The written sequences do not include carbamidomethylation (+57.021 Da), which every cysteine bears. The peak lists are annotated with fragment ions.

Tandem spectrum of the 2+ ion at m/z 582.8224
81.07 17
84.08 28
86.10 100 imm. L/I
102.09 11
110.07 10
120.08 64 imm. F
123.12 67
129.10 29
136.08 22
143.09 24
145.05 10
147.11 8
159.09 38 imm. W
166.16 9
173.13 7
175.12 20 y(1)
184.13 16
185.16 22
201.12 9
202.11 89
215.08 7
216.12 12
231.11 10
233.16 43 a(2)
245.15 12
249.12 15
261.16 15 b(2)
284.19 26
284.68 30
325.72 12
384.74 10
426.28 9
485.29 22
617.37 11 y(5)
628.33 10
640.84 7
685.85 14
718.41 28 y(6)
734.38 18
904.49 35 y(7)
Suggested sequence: LFWTTEIVR
Chance of being right: 98%
Modifications: none
Molecular formula: C56H85N13O14
Calculated mass: 1163.6339 Da
Precursor error: -3.1 ppm
Share of listed intensity explained: 37%
Bond coverage: 4 of 8
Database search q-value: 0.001
From protein: DUF4110 domain-containing protein (Esi_0010_0143, D8LC32)
Neutral mass: 1163.630 Da
Residues whose order the peaks leave open: L1-F2, T5-V8

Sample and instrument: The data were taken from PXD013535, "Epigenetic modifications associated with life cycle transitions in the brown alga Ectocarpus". The sample comes from Ectocarpus siliculosus. Conditions of this sample: strain: Ec32; material: histones from isolated nuclei; extract: acid-extracted histones, SDS-PAGE gel band, protease digest. Proteolysis was carried out with trypsin. Fragmentation: HCD; instrument: Q Exactive HF-X.